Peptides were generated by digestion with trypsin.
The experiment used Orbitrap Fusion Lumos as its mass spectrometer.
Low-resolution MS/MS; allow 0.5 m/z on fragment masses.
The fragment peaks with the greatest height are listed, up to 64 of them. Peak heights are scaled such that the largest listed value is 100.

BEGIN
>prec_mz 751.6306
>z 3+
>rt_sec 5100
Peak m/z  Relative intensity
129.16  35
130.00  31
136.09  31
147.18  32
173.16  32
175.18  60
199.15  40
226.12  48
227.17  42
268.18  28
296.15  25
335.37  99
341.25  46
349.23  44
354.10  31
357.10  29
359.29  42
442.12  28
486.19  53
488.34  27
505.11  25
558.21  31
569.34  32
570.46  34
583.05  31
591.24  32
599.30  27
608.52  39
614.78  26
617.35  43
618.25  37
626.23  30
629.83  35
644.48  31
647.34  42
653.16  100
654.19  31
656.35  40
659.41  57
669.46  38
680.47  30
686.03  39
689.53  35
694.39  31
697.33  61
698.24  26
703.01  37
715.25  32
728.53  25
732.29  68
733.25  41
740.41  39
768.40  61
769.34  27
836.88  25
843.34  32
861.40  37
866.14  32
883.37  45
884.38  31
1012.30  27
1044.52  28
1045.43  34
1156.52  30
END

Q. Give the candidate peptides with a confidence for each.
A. {"RSLEAS[Phospho]AADES[Phospho]DEDEEAIR": "high"}

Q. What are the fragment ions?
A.
- y6, 732.29
- b8-98, 768.40
- y1, 175.18
- b4, 486.19
- b2-18, 226.12
- y3-18, 341.25
- b15^2+, 883.37
- b7-98^2+, 349.23
- y5, 617.35
- y3, 359.29
- y6 iso1, 733.25
- y7, 861.40
- a1, 129.16
- y11^2+, 694.39
- b3, 357.10
- b9-98^2+, 442.12
- y4, 488.34
- b8-98 iso1, 769.34
- y5-18, 599.30

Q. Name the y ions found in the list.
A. y1, y3, y4, y5, y6, y7 and y11.

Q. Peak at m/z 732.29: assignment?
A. The peak at m/z 732.29 is the ion y6, which here means the last 6 residues (DEEAIR), charge 1+.